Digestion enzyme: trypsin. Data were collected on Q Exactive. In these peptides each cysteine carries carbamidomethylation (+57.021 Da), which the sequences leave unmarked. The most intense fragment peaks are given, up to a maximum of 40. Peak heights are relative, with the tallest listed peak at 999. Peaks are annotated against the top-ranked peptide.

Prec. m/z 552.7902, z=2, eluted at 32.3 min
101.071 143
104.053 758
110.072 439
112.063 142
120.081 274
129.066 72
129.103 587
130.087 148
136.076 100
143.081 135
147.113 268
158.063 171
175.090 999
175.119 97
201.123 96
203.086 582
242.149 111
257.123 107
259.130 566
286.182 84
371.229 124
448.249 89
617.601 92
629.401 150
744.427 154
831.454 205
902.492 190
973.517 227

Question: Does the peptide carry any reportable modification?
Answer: No, there is none to report.

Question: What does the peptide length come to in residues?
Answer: Its length is 10 residues.

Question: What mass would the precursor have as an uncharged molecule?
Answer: 1103.566 Da, found by subtracting 1.00728 from the m/z and multiplying the difference by 2.

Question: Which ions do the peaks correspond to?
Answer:
m/z 147.11: y1 +K
m/z 629.40: y5
m/z 744.43: y6 +D
m/z 831.45: y7 +S
m/z 902.49: y8 +A
m/z 973.52: y9 +A
m/z 203.09: b2 +MA
m/z 129.10: y1-H2O
m/z 130.09: y1-NH3
m/z 371.23: y3-NH3
m/z 175.09: a2
m/z 143.08: int(AA)
m/z 242.15: int(IQ)
m/z 257.12: int(QQ)
m/z 101.07: Q immonium
m/z 104.05: M immonium

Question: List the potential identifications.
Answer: MAASDIQQLK
Probability correct: 99%

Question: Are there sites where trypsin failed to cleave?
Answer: Count: 0.

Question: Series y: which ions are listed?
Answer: y1, y5, y6, y7, y8 and y9.

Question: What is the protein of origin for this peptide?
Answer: ABC transporter ATP-binding protein/permease (TPE_2805, S5ZRE3, Treponema pedis), residues 107 to 116.